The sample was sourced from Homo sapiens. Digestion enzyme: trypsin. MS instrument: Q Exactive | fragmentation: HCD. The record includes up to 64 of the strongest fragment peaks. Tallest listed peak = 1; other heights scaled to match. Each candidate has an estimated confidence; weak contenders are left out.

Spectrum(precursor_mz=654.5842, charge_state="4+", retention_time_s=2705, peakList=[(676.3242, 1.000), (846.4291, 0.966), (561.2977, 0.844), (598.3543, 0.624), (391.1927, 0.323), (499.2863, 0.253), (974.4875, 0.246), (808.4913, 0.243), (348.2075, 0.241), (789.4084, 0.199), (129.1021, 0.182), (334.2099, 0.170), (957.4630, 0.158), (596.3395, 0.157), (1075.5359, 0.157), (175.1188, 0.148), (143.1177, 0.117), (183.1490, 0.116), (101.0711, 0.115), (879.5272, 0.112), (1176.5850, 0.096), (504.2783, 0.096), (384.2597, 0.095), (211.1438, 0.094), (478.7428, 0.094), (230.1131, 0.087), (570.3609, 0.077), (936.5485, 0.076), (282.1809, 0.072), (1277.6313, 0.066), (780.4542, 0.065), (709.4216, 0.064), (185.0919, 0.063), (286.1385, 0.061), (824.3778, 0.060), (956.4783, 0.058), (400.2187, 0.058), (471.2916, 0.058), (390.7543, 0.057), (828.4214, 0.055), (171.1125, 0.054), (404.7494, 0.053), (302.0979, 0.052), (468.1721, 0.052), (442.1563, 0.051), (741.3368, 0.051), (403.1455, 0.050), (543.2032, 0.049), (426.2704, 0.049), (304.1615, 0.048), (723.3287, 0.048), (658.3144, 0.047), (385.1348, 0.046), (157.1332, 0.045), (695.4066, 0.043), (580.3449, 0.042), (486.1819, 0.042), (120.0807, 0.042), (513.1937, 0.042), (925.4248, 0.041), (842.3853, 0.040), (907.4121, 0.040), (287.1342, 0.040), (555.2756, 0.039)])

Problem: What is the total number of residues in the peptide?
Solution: Residues: 26.

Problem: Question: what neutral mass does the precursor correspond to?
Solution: A neutral mass of 2614.308 Da follows from (m/z − 1.00728) × 4.

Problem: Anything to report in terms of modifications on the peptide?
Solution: No, none to report.

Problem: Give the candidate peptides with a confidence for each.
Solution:
1. VDKGVVPLAGTDGETTTQGLDGLSER | confident, 99%

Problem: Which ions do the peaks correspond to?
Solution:
immonium Q 101.0711
internal GL-CO 143.1177
internal GL 171.1125
y1 175.1188
internal PL-CO 183.1490
internal PL 211.1438
internal TQ 230.1131
internal PLA 282.1809
internal GLD 286.1385
y2-NH3 287.1342
internal DGE 302.0979
y2 304.1615
b7 2+ 348.2075
internal KGVV 384.2597
y3 391.1927
b4 400.2187
internal TDGE 403.1455
b8 2+ 404.7494
a5 471.2916
y9-H2O 2+ 478.7428
b5 499.2863
y4 504.2783
internal PLAGTD 555.2756
y5 561.2977
a6 570.3609
b6-H2O 580.3449
b6 598.3543
y6-H2O 658.3144
y6 676.3242
b7 695.4066
y7 789.4084
b8 808.4913
y8-H2O 828.4214
y8 846.4291
b9 879.5272
b10 936.5485
y9-H2O 956.4783
y9-NH3 957.4630
y9 974.4875
y10 1075.5359
y11 1176.5850
y12 1277.6313

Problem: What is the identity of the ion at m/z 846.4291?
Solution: Identity of m/z 846.4291: y8 - the last 8 residues (GLDGLSER), charge 1+.